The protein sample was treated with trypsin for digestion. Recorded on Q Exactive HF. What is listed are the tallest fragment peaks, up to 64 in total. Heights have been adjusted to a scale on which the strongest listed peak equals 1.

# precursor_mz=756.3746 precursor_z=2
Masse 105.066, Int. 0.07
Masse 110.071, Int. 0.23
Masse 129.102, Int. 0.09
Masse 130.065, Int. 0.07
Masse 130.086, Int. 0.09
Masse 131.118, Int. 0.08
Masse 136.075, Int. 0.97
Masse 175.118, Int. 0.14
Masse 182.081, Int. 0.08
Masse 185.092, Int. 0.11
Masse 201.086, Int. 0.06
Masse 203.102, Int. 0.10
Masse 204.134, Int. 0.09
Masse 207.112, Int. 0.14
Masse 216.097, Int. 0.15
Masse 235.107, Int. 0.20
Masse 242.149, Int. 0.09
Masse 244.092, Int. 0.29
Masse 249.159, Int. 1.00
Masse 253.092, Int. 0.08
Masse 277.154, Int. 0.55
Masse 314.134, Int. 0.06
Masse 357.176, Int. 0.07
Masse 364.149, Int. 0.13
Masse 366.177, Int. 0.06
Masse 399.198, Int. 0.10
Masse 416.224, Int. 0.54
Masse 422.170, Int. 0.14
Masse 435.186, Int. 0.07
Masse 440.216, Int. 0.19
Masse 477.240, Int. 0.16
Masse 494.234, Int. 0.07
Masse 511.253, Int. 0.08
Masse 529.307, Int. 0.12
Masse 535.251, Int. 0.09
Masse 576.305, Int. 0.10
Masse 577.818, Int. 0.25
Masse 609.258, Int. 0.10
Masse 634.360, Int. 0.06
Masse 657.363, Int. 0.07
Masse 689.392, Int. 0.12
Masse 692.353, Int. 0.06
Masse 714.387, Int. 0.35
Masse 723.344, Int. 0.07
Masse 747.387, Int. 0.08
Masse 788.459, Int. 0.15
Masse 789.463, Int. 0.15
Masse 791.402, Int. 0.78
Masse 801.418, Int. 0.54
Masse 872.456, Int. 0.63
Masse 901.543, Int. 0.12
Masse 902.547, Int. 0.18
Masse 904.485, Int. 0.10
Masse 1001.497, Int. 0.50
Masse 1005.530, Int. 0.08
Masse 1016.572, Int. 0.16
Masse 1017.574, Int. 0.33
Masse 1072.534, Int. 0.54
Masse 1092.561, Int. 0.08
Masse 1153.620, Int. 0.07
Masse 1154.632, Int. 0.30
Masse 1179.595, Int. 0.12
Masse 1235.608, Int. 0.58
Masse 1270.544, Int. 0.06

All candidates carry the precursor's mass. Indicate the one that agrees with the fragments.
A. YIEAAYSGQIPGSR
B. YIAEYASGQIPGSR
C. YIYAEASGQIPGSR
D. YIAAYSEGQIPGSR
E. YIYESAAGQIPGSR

C, YIYAEASGQIPGSR. Matches (b and y ions) = 9 for A, 10 for B, 13 for C, 7 for D and 9 for E.

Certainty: 0.99
Assigned peaks: [(249.159, "a2"), (136.075, "imm(Y)"), (872.456, "y9"), (1235.608, "y12"), (277.154, "b2"), (416.224, "y4"), (801.418, "y8"), (1072.534, "y11"), (1001.497, "y10"), (714.387, "y7"), (235.107, "int. YA"), (440.216, "b3"), (216.097, "int. ASG"), (175.118, "y1"), (207.112, "int. YA-CO"), (364.149, "int. YAE"), (529.307, "y5"), (399.198, "y4-NH3"), (242.149, "int. QI"), (511.253, "b4"), (657.363, "y6"), (435.186, "int. YAEA"), (201.086, "int. AE")]
Further peaks fit a co-eluting peptide: NEIHDIVLVGGSTR [z=2] - b2 244.092, b3 357.176, y5 477.240, b4 494.234, y6 576.305, b5 609.258, y7 689.392, y8 788.459, y9 901.543, y10 1016.572